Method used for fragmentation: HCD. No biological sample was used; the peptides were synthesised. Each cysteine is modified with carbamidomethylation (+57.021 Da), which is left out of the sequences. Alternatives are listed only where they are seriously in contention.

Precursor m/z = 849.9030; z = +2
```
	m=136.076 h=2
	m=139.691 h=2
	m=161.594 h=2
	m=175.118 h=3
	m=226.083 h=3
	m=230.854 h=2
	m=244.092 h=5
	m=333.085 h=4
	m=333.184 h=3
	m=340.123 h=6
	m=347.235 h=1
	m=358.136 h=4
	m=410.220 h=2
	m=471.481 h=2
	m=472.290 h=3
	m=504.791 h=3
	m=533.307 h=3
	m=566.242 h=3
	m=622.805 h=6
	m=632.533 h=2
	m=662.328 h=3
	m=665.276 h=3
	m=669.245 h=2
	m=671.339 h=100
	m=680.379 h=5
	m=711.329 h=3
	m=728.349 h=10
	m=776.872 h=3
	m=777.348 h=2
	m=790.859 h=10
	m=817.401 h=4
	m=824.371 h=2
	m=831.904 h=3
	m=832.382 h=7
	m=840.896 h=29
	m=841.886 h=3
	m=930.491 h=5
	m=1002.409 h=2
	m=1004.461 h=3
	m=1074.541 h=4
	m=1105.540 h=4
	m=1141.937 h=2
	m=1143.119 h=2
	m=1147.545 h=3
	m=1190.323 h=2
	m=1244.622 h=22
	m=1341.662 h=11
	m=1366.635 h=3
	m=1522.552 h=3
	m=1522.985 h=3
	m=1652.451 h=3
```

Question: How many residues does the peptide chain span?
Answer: 15 amino acid residues.

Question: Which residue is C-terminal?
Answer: Arginine, symbol R.

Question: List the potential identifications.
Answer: ENNPPGCHIFTVSAR
Reliability: 0.99

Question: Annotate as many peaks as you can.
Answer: 175.118 = y1 +R, 333.184 = y3 +SA, 533.307 = y5 +TV, 680.379 = y6 +F, 1244.622 = y11, 622.805 = y11++, 1341.662 = y12 +P, 671.339 = y12++, 728.349 = y13++ +N, 244.092 = b2 +EN, 358.136 = b3 +N, 1366.635 = b12, 662.328 = y12-H2O++, 776.872 = y14-NH3++, 226.083 = b2-H2O, 340.123 = b3-H2O, 1002.409 = b9-NH3, 840.896 = parent-H2O++

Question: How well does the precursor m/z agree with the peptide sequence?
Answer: Calculated m/z: 849.9045; error: -1.7 ppm.